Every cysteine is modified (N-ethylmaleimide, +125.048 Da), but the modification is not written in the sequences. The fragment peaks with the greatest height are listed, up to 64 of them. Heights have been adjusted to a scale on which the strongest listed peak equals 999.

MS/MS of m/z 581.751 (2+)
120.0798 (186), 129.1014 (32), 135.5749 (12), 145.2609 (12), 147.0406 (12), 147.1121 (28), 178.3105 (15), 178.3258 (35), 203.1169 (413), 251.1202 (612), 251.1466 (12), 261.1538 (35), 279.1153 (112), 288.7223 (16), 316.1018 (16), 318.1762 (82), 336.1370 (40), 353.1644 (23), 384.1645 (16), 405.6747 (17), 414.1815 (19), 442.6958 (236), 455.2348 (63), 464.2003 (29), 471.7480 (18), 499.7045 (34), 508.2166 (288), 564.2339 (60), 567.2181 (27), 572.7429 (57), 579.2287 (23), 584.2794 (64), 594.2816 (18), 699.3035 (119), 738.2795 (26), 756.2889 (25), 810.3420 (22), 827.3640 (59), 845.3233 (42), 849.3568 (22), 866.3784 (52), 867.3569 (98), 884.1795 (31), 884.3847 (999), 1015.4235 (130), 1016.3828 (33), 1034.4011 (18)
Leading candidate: FMGQDEHGNK (prob. 99%)
Modified residues: none
Elemental formula: C48H71N15O17S
Monoisotopic mass: 1161.4873 Da
Matched intensity: 81%
Neutral mass: 1161.487 Da
Residues the ladder does not order: none
Fragment ions:
y8	884.3847
a2	251.1202
y9++	508.2166
y8++	442.6958
imm. F	120.0798
y9	1015.4235
y6	699.3035
b2	279.1153
y8-NH3	867.3569
y3	318.1762
y5	584.2794
y4	455.2348
y7	827.3640
parent-H2O++	572.7429
y8-H2O	866.3784
b7	845.3233
b3	336.1370
y2	261.1538
y9-NH3++	499.7045
b9	1016.3828
y1-H2O	129.1014
b4	464.2003
y1	147.1121
b5	579.2287
y7-NH3	810.3420
y7++	414.1815
y7-NH3++	405.6747

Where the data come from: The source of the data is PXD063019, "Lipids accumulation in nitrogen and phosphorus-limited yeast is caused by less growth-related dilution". Species listed for the study: Yarrowia lipolytica and Rhodotorula toruloides. Sample conditions: strain: IFO0880; material: cells; method: label-free data-dependent acquisition, Orbitrap Fusion Lumos. enzyme=trypsin. Fragmentation method: HCD.